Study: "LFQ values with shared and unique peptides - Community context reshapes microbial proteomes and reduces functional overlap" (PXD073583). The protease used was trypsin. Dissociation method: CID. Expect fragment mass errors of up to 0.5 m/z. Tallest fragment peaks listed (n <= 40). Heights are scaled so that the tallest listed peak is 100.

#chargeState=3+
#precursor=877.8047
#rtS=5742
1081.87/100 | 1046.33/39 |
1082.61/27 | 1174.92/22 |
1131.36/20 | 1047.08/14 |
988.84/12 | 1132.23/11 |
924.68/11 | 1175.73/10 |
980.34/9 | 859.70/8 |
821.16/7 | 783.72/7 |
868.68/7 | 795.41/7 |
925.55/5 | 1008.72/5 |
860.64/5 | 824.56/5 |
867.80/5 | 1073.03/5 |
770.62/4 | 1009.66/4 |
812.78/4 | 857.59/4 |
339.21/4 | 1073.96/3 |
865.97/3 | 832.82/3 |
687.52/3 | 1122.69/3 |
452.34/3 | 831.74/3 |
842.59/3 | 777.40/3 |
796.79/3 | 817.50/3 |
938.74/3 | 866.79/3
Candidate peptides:
1) LGLSVADQNAAIDELIALHNAAGNLK [90%]
Chemical formula: C114H191N33O38
Monoisotopic mass: 2630.4028 Da
Explained intensity: 61%
Assignments:
452.34	b5-H2O
687.52	y7
796.79	y15²⁺
824.56	y8
867.80	y17²⁺
924.68	y18²⁺
980.34	y19-NH3²⁺
988.84	y19²⁺
1008.72	y10
1009.66	y10 iso1
1046.33	y20²⁺
1081.87	y21²⁺
1131.36	y22²⁺
1174.92	y23²⁺